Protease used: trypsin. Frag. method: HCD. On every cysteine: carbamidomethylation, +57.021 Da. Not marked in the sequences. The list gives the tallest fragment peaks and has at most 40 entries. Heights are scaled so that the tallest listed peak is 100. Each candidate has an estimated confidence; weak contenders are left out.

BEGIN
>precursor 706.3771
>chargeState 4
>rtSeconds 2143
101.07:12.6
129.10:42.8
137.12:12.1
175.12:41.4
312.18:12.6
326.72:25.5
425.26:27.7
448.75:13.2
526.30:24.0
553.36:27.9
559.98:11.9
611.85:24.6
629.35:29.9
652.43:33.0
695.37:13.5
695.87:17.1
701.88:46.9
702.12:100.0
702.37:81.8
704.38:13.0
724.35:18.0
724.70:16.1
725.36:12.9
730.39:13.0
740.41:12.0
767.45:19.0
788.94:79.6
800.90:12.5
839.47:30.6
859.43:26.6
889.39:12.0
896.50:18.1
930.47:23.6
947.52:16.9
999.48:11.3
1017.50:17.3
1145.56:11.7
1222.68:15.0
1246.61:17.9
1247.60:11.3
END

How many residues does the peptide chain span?
Residues: 24.

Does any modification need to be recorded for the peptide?
No, there is none to report.

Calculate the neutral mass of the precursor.
It is 2821.479 Da, since (m/z − 1.00728) × 4 gives that value.

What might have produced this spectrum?
IRDMITEASQTPKEPTKEDVKLHR
P(correct): 99%
Lower-ranked matches: nothing close

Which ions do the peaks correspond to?
175.12 [y1], 312.18 [y2], 425.26 [y3], 553.36 [y4], 652.43 [y5], 326.72 [y5^2+], 767.45 [y6], 896.50 [y7], 448.75 [y7^2+], 1222.68 [y10], 611.85 [y10^2+], 740.41 [y12^2+], 788.94 [y13^2+], 526.30 [y13^3+], 839.47 [y14^2+], 559.98 [y14^3+], 629.35 [b5], 730.39 [b6], 859.43 [b7], 930.47 [b8], 1017.50 [b9], 1145.56 [b10], 1246.61 [b11], 800.90 [b14^2+], 999.48 [b9-H2O], 701.88 [parent-H2O^4+], 702.12 [parent-NH3^4+], 101.07 [Imm-Q], 702.37 [parent-NH3^4+ M+1]

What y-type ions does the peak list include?
y1, y2, y3, y4, y5, y6, y7, y10, y12, y13 and y14.

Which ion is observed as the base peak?
Peak m/z 702.12 -> parent-NH3^4+: the whole peptide after loss of ammonia.

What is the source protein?
Large ribosomal subunit protein mL62 (MRPL58, Q14197), residues 154 to 177.

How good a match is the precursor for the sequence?
Compared with the calculated m/z (706.3762), the error amounts to +1.3 ppm.